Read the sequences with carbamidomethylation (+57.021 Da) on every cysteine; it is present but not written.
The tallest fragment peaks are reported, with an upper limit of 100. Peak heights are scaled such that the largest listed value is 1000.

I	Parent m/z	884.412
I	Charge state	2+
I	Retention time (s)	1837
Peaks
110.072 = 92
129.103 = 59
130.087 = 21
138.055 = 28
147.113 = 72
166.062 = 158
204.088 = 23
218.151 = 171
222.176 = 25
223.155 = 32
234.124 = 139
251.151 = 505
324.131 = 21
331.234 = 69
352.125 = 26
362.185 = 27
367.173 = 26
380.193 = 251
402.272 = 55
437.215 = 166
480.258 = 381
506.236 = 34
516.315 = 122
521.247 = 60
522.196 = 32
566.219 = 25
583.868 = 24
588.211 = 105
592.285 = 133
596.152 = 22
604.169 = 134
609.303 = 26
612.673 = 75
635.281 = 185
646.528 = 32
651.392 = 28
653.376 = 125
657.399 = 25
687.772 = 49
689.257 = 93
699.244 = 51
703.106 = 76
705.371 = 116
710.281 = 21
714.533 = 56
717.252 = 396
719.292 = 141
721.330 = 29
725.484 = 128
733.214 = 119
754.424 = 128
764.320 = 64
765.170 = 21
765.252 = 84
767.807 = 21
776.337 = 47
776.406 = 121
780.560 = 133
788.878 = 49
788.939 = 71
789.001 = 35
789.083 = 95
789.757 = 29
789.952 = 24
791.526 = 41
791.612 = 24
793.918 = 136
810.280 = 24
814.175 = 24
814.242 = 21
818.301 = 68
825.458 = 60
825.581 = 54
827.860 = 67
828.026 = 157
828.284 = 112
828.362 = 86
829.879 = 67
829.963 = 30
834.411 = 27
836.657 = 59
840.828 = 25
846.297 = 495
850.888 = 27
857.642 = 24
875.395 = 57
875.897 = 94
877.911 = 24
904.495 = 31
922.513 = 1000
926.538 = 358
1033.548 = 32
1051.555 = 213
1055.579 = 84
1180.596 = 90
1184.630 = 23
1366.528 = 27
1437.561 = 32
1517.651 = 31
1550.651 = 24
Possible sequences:
1. IQEGCEEPATHNALAK (prob. 90%)
Elemental formula: C73H118N22O27S | Bonds covered: 11 of 15 | Protein match: Clathrin heavy chain 2 (CLTCL1, P53675) | Protein's organism: Homo sapiens | Precursor neutral mass: 1766.809 Da | Order taken from the database: I1-C5
Fragment assignments: 110.072 = imm(H), 129.103 = y1-H2O, 130.087 = y1-NH3, 147.113 = y1, 218.151 = y2, 331.234 = y3, 402.272 = y4, 516.315 = y5, 521.247 = internal PATHN, 592.285 = internal PATHNA, 653.376 = y6, 754.424 = y7, 825.458 = y8, 904.495 = y9-H2O, 922.513 = y9, 1033.548 = y10-H2O, 1051.555 = y10, 1180.596 = y11

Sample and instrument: The biological source of the sample is Homo sapiens. Sample conditions: strain: SH-SY5Y; material: cells; genotype: tetracycline-inducible TrkA expression, induced; treatment: NGF, unstimulated control (SILAC mix); method: Q Exactive, triple SILAC labelling; extract: TrkA interactome pull-down; silac time points: 0, 5, 10 min. Ions fragmented via HCD.